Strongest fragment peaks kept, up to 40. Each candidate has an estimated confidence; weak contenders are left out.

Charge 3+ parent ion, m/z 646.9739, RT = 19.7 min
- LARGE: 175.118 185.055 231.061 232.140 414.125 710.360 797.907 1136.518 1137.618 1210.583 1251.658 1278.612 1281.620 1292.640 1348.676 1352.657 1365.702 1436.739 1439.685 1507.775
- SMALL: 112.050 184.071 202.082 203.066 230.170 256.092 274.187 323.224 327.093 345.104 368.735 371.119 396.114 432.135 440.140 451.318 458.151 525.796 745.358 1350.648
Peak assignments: y1 = 175.118 | int. NS-H2O = 184.071 | int. NS = 202.082 | a2 = 203.066 | b2 = 231.061 | b3-H2O = 327.093 | b3 = 345.104 | y3 2+ = 368.735 | b4-H2O = 414.125 | b4 = 432.135 | y6 2+ = 525.796 | y10-NH3 2+ = 710.360 | y12 2+ = 797.907 | y7 = 1137.618 | y8 = 1251.658 | y9-NH3 = 1348.676 | y9 = 1365.702 | y10 = 1436.739 | y11 = 1507.775
ID: DDNSAANNSANEK[TMTpro]ER
Posterior probability: 0.99
Elemental formula: C69[13C]7H124N24[15N]2O33 | Calculated mass: 1937.9000 Da | Error: -0.0 ppm | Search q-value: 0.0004 | From protein: Eukaryotic translation initiation factor 4 gamma 2 (Eif4g2, Q62448) | Protein positions: 59-73 | Species: Mus musculus | Observed mass: 1937.900 Da | Stretches of unproven order: A10-E12, K13-E14

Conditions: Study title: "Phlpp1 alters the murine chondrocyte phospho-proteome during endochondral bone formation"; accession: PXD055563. Species of origin: Mus musculus. Conditions of this sample: material: chondrocytes; extract: total protein (unenriched); fraction: 01. Proteolytic enzyme: trypsin. For these measurements the instrument was Orbitrap Fusion Lumos.